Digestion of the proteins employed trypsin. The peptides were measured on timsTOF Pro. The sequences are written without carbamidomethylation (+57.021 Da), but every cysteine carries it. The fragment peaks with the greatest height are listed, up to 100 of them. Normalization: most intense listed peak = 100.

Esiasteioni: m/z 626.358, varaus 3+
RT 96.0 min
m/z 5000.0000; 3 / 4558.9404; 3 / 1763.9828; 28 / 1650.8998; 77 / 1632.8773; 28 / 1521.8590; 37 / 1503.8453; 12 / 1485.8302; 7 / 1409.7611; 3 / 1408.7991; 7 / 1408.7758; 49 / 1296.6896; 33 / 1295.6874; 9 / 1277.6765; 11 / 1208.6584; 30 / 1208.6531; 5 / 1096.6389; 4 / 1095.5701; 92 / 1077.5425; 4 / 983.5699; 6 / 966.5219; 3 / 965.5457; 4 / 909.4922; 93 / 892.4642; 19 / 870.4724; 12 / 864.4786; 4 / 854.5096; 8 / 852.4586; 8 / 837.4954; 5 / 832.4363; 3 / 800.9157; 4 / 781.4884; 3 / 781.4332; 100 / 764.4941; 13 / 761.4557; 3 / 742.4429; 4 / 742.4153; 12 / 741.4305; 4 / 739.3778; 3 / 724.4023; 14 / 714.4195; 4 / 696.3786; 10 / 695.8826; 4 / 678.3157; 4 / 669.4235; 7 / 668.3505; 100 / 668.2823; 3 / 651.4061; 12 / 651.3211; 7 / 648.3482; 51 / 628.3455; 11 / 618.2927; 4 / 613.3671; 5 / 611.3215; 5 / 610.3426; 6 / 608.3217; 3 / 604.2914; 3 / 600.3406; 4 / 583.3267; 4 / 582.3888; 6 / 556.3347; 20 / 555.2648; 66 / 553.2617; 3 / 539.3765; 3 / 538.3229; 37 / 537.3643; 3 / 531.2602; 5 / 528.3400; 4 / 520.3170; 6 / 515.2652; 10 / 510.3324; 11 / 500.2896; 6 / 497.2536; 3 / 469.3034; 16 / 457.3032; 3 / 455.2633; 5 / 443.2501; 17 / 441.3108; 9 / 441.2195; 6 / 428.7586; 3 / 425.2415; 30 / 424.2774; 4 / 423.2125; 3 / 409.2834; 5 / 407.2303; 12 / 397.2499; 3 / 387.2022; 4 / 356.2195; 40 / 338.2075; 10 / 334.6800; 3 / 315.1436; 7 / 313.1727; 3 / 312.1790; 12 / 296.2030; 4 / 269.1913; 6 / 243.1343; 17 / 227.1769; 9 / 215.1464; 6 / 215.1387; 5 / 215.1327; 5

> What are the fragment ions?
312.1790 is y2 +HR; 441.2195 is y3 +E; 555.2648 is y4 +N; 668.3505 is y5 +I; 334.6800 is y5²⁺; 781.4332 is y6 +I; 909.4922 is y7 +Q; 1095.5701 is y8 +W; 1208.6531 is y9 +L; 1295.6874 is y10 +S; 648.3482 is y10²⁺; 1408.7758 is y11 +L; 1521.8590 is y12 +L; 1650.8998 is y13 +E; 1763.9828 is y14 +I; 227.1769 is b2 +LI; 356.2195 is b3 +E; 469.3034 is b4 +L; 582.3888 is b5 +L; 669.4235 is b6 +S; 1096.6389 is b9 +LWQ; 423.2125 is y3-H2O; 651.3211 is y5-NH3; 892.4642 is y7-NH3; 1277.6765 is y10-H2O; 695.8826 is y11-H2O²⁺; 696.3786 is y11-NH3²⁺; 1503.8453 is y12-H2O; 1632.8773 is y13-H2O; 338.2075 is b3-H2O; 651.4061 is b6-H2O; 764.4941 is b7-H2O; 441.3108 is a4; 215.1387 is int(IE-CO); 243.1343 is int(IE); 315.1436 is int(WQ); 387.2022 is int(SLW); 443.2501 is int(ELLS); 500.2896 is int(LSLW); 515.2652 is int(SLWQ)

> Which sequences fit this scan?
1. LIELLSLWQIINEHR, 99%

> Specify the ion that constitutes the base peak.
m/z 668.3505 is assigned as y5, that is, the last 5 residues (INEHR), charge 1+.

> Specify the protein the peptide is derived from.
Nucleoporin Nup133/Nup155-like C-terminal domain-containing protein (EDS130_LOCUS1150, A0A813N1D0, Adineta ricciae), residues 965 to 979; the same sequence is also encoded elsewhere (other genes: 1).

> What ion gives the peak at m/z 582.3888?
The peak at m/z 582.3888 belongs to b5, i.e. the first 5 residues (LIELL), charge 1+.

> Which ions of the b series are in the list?
b2, b3, b4, b5, b6 and b9.